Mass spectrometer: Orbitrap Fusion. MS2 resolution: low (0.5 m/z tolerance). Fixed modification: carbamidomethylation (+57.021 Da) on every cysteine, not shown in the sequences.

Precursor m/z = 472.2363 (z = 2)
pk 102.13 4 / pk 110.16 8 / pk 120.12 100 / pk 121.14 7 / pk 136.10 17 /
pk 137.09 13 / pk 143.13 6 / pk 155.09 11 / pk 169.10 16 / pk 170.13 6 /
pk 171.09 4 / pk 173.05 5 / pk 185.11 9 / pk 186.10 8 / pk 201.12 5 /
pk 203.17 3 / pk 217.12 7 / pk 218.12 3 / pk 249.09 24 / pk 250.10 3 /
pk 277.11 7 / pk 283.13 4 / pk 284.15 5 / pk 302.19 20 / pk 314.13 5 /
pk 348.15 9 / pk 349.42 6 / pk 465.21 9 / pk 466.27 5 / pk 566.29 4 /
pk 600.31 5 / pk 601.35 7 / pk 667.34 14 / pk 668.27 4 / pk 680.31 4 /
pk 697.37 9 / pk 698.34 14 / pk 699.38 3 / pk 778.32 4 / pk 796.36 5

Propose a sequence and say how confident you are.
FETTYFK[+8.0142] - 99%

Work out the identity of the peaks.
136.10 = Imm-Y, 155.09 = y1, 249.09 = a2, 277.11 = b2, 302.19 = y2, 465.21 = y3, 566.29 = y4, 667.34 = y5, 668.27 = y5 M+1, 778.32 = y6-H2O, 796.36 = y6

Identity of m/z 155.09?
The peak at m/z 155.09 is assigned to y1, which represents the last residue (K), charge 1+.

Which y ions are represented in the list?
y1, y2, y3, y4, y5 and y6.